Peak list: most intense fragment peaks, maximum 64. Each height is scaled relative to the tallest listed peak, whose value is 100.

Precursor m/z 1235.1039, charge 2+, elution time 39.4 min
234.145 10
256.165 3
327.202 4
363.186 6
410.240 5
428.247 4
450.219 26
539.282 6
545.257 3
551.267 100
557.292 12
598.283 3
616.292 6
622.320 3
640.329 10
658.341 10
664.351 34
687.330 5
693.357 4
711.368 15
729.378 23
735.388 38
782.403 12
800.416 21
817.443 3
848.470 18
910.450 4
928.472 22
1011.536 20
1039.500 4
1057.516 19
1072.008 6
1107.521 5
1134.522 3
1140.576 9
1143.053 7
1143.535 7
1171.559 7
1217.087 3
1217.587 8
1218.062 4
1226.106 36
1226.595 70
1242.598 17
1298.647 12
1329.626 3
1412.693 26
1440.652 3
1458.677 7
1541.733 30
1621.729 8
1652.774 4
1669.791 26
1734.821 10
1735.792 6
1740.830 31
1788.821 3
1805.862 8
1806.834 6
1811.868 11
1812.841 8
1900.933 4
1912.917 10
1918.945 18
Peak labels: 234.15 [y2], 256.17 [b3], 327.20 [b4], 363.19 [y3], 410.24 [b5-H2O], 428.25 [b5], 450.22 [y4], 539.28 [b6-H2O], 551.27 [y5], 557.29 [b6], 640.33 [b7-H2O], 658.34 [b7], 664.35 [y6], 711.37 [b8-H2O], 729.38 [b8], 735.39 [y7], 782.40 [b9-H2O], 800.42 [b9], 848.47 [y8], 928.47 [b10], 1011.54 [y9], 1039.50 [b11-H2O], 1057.52 [b11], 1072.01 [y20²⁺], 1107.52 [y21²⁺], 1134.52 [y22-NH3²⁺], 1140.58 [y10], 1171.56 [b12], 1226.11 [prec-H2O²⁺], 1226.60 [prec-NH3²⁺], 1242.60 [b13], 1298.65 [y12], 1329.63 [b14], 1412.69 [y13], 1440.65 [b15-H2O], 1458.68 [b15], 1541.73 [y14], 1621.73 [b16], 1652.77 [y15-NH3], 1669.79 [y15], 1734.82 [b17], 1740.83 [y16], 1788.82 [b18-NH3], 1805.86 [b18], 1811.87 [y17], 1900.93 [b19-H2O], 1912.92 [y18], 1918.95 [b19]
Proposed peptide: IAAATETAAQENASEYLAITSESK (prob. 99%)
Modified residues: none
Chemical formula: C104H169N27O42
Backbone bonds with an ion: 20 of 23
Measured neutral mass: 2468.193 Da

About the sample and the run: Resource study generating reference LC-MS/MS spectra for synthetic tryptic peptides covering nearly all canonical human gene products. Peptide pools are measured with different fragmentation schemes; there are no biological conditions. The sample: run type: standard. The fragments were produced by HCD. Source: synthetic peptides.